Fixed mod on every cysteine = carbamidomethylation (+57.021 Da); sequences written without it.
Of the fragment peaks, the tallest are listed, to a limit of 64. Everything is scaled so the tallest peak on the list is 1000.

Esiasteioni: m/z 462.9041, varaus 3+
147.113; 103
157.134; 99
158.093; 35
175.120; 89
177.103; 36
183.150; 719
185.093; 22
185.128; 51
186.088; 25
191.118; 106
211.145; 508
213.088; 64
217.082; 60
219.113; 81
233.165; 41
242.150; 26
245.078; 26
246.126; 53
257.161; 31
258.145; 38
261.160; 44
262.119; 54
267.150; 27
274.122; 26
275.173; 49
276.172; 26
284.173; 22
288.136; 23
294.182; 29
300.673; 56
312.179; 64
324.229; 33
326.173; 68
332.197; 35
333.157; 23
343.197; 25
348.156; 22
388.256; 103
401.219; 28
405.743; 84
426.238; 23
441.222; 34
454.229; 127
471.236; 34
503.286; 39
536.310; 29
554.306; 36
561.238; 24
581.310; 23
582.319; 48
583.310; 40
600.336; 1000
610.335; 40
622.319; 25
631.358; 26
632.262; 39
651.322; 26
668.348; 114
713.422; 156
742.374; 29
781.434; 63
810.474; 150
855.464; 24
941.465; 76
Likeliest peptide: FNALCINLEHR
Assignment confidence: 90%
Also possible: n/a
Mods: only the fixed ones
Chemical formula: C60H95N19O17S
Calculated mass: 1385.6874 Da
Mass error: +2.2 ppm
Share of listed intensity explained: 12%
Bonds covered: 9 of 10
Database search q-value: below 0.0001
Taxon: Bombyx mori
Stretches of unproven order: F1-N2
Assigned peaks:
158.093 y1-NH3
175.120 y1
262.119 b2
312.179 y2
333.157 b3
441.222 y3
471.236 y7++
554.306 y4
651.322 y5-NH3
668.348 y5
781.434 y6
941.465 y7

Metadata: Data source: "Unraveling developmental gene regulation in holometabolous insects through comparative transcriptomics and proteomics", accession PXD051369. Origin (species): Bombyx mori. Recorded for this sample: material: whole animal; time: pupa, day 3 post-pupation; stage: pupa. Digested with trypsin. The fragmentation method was HCD, and the measurements were made on Orbitrap Exploris 480.